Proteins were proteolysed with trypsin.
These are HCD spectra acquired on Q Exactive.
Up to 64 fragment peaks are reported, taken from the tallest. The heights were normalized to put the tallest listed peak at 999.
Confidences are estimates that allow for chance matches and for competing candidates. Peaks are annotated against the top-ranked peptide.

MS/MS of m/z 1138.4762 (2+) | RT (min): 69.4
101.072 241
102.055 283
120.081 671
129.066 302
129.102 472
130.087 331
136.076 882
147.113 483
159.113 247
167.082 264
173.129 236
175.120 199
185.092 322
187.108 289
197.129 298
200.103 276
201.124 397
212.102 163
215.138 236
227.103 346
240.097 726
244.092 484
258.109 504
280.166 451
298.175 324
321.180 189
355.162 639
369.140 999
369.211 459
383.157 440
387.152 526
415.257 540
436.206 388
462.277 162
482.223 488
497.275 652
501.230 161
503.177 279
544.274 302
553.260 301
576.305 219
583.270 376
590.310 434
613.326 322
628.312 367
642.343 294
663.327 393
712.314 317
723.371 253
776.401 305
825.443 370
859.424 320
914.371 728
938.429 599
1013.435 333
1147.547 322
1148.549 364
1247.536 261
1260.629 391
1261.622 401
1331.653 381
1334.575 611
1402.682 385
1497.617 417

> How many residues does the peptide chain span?
20 amino acid residues.

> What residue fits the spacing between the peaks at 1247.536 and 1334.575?
The gap equals 87.039 and corresponds to serine (S), which has a residue mass of 87.032.

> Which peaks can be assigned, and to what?
147.113 is y1; 321.180 is y3; 436.206 is y4; 583.270 is y5; 712.314 is y6; 914.371 is y8; 1013.435 is y9; 1247.536 is y11; 1334.575 is y12; 1497.617 is y13; 201.124 is b2; 501.230 is b5; 129.102 is y1-18; 130.087 is y1-17; 355.162 is b4-17; 173.129 is a2; 102.055 is imm E; 120.081 is imm F; 136.076 is imm Y

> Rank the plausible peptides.
1) LSGNEDYYSSFVSDEFDSSK: firm